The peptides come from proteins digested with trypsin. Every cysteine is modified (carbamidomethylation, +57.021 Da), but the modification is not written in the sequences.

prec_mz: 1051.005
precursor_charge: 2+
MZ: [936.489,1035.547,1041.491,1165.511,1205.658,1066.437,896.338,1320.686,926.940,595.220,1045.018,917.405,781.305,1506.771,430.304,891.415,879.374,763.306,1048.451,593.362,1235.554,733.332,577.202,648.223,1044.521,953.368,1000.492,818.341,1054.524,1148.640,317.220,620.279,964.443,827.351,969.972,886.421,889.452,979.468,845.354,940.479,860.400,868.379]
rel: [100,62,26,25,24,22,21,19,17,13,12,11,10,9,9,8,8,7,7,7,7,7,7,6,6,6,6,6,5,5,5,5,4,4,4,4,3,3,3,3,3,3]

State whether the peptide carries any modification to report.
The answer is no.

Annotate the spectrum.
y3: 317.22
y4: 430.30
b5-H2O: 577.20
y5: 593.36
b5: 595.22
int(PDMYI): 620.28
b6: 781.31
y15²⁺: 891.42
b7: 896.34
y16²⁺: 926.94
y8: 936.49
y9: 1035.55
b9: 1066.44
y10: 1148.64
b10: 1165.51
y11: 1205.66
y12: 1320.69
y13: 1506.77

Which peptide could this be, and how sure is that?
- TFACDWDGIVPDMYILGK (very high, 99%)

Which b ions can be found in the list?
b5, b6, b7, b9 and b10.

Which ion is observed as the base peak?
The peak at m/z 936.489 belongs to y8, i.e. the last 8 residues (PDMYILGK), charge 1+.